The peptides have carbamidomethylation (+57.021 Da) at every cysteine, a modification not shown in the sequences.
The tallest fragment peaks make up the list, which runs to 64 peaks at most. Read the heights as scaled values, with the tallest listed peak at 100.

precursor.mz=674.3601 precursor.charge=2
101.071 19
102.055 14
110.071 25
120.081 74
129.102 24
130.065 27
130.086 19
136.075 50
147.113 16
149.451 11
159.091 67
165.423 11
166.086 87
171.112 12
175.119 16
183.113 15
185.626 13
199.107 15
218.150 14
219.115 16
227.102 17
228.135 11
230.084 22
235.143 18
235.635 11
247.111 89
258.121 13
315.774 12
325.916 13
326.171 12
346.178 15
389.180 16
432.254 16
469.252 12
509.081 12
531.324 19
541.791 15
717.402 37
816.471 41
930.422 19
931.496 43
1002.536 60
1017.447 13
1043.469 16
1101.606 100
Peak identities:
175.119 y(1) +R
432.254 y(4) +GSI
531.324 y(5) +V
717.402 y(6) +W
816.471 y(7) +V
931.496 y(8) +D
1002.536 y(9) +A
1101.606 y(10) +V
247.111 b(2) +VM(+15.99)
346.178 b(3) +V
183.113 b(2)-CH4SO
219.115 a(2)
171.112 int(VA)
159.091 imm W
Rank 1: VM(+15.99)VADVWVGSIR
Conf.: very high
Elemental formula: C60H98N16O17S; Theoretical neutral mass: 1346.7017 Da; Mass error: +3.0 ppm; Matched intensity: 46%; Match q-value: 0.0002; Source protein: Possible Mce-family lipoprotein LprK (Mce-family lipoprotein Mce1E) (lprK, O07417); Organism: Mycobacterium tuberculosis; Precursor neutral mass: 1346.706 Da; Order not shown by the fragments: V1-M2, G9-I11

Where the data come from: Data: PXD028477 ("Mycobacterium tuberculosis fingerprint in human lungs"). Organisms in this study: Homo sapiens and Mycobacterium tuberculosis H37Rv. Proof-of-concept study testing whether pulmonary tuberculosis can be diagnosed from exhaled breath condensate (EBC) by detecting Mycobacterium tuberculosis lipids, lipoarabinomannan and proteins. Label-free proteomics compared individual EBCs from smear-positive adult TB patients and culture- or smear-positive children with healthy adults, healthy children and adults with bacterial pneumonia, and followed some children during anti-TB treatment. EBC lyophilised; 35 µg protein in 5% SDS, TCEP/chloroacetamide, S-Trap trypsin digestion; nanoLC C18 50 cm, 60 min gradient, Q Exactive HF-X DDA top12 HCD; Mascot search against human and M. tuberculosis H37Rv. Proteins were digested with trypsin. Instrument for these spectra: Q Exactive HF-X.